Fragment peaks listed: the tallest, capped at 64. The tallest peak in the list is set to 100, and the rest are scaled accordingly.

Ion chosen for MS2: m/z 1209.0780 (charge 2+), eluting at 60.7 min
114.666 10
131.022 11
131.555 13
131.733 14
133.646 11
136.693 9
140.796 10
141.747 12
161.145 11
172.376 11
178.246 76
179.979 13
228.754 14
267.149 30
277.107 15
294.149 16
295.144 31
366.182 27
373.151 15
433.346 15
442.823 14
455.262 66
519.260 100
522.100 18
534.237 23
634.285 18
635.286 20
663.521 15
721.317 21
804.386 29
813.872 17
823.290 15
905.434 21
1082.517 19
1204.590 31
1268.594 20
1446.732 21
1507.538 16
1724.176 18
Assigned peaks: [(294.15, "y2 +M[+15.9949]K"), (519.26, "y4 +PQ"), (634.29, "y5 +D"), (721.32, "y6 +S"), (1082.52, "y9 +LTF"), (1268.59, "y10 +W"), (295.14, "b2 +FF"), (366.18, "b3 +A"), (455.26, "y4-CH4SO"), (804.39, "y7-CH4SO"), (905.43, "y8-CH4SO"), (1204.59, "y10-CH4SO"), (1446.73, "y12-CH4SO"), (534.24, "b5-NH3"), (267.15, "a2"), (373.15, "PQM[+15.9949] internal")]
Ranked matches:
- FFAANEVQEIWLTFSDPQM[+15.9949]K: 0.90
Modifications: oxidation on M19; Formula: C112H161N25O33S; Calculated monoisotopic mass: 2416.1409 Da; Share of listed intensity explained: 56%; Bond coverage: 8 of 19; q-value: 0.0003; Organism: Prevotella intermedia; Measured neutral mass: 2416.141 Da

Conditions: The origin of the sample is Prevotella intermedia ATCC 25611 = DSM 20706. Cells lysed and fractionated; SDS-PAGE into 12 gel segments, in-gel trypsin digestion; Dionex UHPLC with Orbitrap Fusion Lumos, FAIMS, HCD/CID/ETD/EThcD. Recorded for this sample: strain: ATCC 25611. The peptides result from digestion with trypsin. Fragmentation by HCD; spectra measured on Orbitrap Fusion Lumos.